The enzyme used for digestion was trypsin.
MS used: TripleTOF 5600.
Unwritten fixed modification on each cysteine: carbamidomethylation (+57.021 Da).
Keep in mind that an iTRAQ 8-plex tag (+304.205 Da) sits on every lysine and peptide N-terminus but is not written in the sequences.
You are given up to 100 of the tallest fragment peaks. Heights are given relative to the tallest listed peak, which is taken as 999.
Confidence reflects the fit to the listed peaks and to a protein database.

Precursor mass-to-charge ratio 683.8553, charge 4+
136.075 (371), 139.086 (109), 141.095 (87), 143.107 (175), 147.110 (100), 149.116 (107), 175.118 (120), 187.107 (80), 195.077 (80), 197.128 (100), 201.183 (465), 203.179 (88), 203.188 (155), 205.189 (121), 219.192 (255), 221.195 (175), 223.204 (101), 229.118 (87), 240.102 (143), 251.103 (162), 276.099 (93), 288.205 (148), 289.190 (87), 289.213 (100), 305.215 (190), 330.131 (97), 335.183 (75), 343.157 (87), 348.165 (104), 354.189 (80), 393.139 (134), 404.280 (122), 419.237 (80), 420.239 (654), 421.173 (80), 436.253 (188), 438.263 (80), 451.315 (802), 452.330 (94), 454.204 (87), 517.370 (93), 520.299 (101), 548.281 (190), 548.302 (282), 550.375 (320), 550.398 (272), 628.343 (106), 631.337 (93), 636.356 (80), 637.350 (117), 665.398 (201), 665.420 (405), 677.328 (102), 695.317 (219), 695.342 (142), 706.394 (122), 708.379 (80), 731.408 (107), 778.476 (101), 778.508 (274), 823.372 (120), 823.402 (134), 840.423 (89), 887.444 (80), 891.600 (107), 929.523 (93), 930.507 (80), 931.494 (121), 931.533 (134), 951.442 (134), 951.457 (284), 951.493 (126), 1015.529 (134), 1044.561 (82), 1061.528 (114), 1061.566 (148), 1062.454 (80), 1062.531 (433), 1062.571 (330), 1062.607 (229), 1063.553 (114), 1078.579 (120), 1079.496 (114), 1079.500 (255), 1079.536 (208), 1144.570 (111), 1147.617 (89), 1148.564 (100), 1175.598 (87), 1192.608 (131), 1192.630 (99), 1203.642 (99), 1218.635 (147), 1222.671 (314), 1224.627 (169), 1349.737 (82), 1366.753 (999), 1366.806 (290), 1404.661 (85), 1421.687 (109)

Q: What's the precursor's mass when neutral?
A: Take the m/z, subtract 1.00728, multiply what remains by 4, and you get 2731.392 Da.

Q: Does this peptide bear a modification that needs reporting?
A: Yes, the following: oxidation on M3.

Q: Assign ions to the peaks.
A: y1+ +K = 451.315; y2+ +V = 550.398; y3+ +D = 665.420; y4+ +L = 778.508; y5+ +L = 891.600; b1+ +D = 420.239; b2+ +Q = 548.302; b3+ +M(+15.99) = 695.342; b4+ +Q = 823.402; b5+ +Q = 951.457; b6+ +Q = 1079.500; b7+ +L = 1192.608; b9+ +ND = 1421.687; y16-NH3++ = 1148.564; b3-CH4SO+ = 631.337; b3-H2O+ = 677.328; b6-H2O+ = 1061.528; b7-NH3+ = 1175.598; b9-NH3+ = 1404.661; a2+ = 520.299; int. YEQ = 421.173; immonium Y = 136.075; tag ion = 305.215

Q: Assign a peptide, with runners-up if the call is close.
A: DQM(+15.99)QQQLNDYEQLLDVK - firm, 99%

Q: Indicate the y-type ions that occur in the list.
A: y1, y2, y3, y4 and y5.